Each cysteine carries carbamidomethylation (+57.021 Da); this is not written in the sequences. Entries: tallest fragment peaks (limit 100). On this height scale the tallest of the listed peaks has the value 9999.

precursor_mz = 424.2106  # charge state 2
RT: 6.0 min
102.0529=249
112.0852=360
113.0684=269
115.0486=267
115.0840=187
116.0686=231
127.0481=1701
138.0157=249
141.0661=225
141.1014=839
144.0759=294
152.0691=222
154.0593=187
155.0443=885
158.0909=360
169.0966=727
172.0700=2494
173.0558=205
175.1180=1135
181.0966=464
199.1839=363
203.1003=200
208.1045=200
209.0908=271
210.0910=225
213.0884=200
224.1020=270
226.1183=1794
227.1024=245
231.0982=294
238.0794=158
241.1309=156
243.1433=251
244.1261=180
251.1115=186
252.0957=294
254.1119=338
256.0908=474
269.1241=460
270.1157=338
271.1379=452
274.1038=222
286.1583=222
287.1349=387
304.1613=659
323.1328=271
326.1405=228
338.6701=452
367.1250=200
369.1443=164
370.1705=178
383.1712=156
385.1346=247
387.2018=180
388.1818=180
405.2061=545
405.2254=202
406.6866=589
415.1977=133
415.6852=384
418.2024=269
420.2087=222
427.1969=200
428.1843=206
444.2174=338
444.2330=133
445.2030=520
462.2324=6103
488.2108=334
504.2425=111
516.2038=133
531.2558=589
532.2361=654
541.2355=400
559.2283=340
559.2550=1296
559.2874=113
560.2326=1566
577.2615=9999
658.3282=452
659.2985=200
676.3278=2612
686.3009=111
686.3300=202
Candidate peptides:
  GNVDGTER 0.90
Intensity explained: 67%; Order not shown by the fragments: G1-N2
Marked peaks:
  175.12 y1
  304.16 y2
  405.21 y3
  462.23 y4
  577.26 y5
  676.33 y6
  338.67 y6^2
  172.07 b2
  271.14 b3
  158.09 y1-17
  287.13 y2-17
  387.20 y3-18
  388.18 y3-17
  444.22 y4-18
  445.20 y4-17
  559.26 y5-18
  560.23 y5-17
  658.33 y6-18
  659.30 y6-17
  154.06 b2-18
  155.04 b2-17
  254.11 b3-17
  369.14 b4-17
  144.08 a2
  243.14 a3
  415.20 precursor-18^2
  415.69 precursor-17^2
  173.06 int. DG
  203.10 int. TE-28
  213.09 int. TE-18
  231.10 int. TE
  256.09 int. DGT-18
  274.10 int. DGT
  112.09 Imm-R-17

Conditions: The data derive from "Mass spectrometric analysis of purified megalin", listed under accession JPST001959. The sample was prepared from Rattus rattus. Conditions of this sample: extract: purified megalin with co-purified proteins. Proteolysis: trypsin. Which instrument? TripleTOF 5600.